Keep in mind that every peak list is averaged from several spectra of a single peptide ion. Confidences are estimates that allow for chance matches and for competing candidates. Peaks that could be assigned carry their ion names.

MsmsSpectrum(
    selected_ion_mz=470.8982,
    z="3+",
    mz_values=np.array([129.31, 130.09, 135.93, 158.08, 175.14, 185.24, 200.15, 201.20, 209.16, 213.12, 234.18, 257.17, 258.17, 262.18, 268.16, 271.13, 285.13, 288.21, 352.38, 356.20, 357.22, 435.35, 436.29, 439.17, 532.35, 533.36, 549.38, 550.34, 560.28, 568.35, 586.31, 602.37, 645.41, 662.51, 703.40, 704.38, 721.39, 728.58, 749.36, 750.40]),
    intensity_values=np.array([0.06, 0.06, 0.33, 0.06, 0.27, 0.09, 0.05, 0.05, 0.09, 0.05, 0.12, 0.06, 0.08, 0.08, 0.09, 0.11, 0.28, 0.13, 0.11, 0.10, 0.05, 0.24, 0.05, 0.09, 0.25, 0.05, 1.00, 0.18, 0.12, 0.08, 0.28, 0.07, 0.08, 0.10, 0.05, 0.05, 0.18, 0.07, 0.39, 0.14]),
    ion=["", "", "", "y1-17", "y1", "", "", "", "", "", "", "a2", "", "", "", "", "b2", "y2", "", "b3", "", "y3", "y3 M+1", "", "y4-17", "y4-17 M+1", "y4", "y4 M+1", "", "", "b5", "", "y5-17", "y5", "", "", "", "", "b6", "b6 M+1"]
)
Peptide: FHADDYINFLR, probability 99%
Modifications: none
Order not shown by the fragments: F1-H2

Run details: Sample organism: Zea mays. Fragmentation technique: HCD. Fragment masses are of low resolution, good to about 0.5 m/z.